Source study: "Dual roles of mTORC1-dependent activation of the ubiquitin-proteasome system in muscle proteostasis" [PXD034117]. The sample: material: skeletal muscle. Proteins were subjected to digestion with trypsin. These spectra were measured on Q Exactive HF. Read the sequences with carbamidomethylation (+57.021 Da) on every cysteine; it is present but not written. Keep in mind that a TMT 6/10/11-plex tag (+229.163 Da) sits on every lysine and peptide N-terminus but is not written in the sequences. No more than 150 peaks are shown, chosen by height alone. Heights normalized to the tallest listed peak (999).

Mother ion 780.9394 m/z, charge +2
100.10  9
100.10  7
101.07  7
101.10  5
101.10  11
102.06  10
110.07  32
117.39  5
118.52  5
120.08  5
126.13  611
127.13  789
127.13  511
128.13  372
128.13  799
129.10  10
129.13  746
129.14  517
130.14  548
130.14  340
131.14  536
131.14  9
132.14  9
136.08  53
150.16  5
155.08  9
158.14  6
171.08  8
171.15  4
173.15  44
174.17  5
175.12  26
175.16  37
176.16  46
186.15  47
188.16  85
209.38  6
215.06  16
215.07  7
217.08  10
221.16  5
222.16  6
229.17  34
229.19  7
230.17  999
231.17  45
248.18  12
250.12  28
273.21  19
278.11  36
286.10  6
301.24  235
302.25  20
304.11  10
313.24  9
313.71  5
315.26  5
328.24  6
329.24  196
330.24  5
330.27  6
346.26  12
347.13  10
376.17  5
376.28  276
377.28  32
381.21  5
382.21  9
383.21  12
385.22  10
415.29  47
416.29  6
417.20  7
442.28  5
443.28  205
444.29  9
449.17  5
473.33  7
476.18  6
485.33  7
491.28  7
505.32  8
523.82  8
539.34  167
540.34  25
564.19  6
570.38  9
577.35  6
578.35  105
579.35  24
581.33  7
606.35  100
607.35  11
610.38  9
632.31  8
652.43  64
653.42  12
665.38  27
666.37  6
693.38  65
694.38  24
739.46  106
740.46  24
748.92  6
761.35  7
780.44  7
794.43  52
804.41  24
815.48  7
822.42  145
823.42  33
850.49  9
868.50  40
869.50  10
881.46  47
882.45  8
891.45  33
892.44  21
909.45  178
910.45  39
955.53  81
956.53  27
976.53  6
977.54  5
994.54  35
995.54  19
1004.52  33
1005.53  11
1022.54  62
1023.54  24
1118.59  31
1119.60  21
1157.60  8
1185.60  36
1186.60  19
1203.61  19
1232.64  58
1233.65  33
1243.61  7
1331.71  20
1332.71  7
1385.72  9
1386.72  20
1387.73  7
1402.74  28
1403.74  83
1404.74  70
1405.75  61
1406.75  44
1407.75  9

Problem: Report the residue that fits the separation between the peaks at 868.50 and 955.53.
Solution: The gap is 87.03, which matches serine (S), residue mass 87.03.

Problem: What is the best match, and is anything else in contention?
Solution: VNYSESLYK, probability 99%

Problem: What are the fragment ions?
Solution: 102.06 = E immonium; 126.13 = reporter ion; 127.13 = reporter ion; 127.13 = reporter ion; 128.13 = reporter ion; 128.13 = reporter ion; 129.13 = reporter ion; 129.14 = reporter ion; 130.14 = reporter ion; 130.14 = reporter ion; 131.14 = reporter ion; 131.14 = reporter ion; 132.14 = reporter ion 13C; 136.08 = Y immonium; 217.08 = int SE; 230.17 = cleaved tag; 231.17 = cleaved tag 13C; 250.12 = int NY-CO; 278.11 = int NY; 286.10 = int SES-H2O; 301.24 = a1; 302.25 = a1 13C; 304.11 = int SES; 329.24 = b1; 330.24 = b1 13C; 376.28 = y1; 377.28 = y1 13C; 415.29 = a2; 416.29 = a2 13C; 417.20 = int SESL; 443.28 = b2; 444.29 = b2 13C; 539.34 = y2; 540.34 = y2 13C; 578.35 = a3; 579.35 = a3 13C; 606.35 = b3; 607.35 = b3 13C; 652.43 = y3; 653.42 = y3 13C; 665.38 = a4; 693.38 = b4; 694.38 = b4 13C; 739.46 = y4; 740.46 = y4 13C; 794.43 = a5; 804.41 = b5-H2O; 822.42 = b5; 823.42 = b5 13C; 850.49 = y5-H2O; 868.50 = y5; 869.50 = y5 13C; 881.46 = a6; 891.45 = b6-H2O; 909.45 = b6; 910.45 = b6 13C; 955.53 = y6; 956.53 = y6 13C; 994.54 = a7; 995.54 = a7 13C; 1004.52 = b7-H2O; 1005.53 = b7-H2O 13C; 1022.54 = b7; 1023.54 = b7 13C; 1118.59 = y7; 1119.60 = y7 13C; 1157.60 = a8; 1185.60 = b8; 1186.60 = b8 13C; 1232.64 = y8; 1233.65 = y8 13C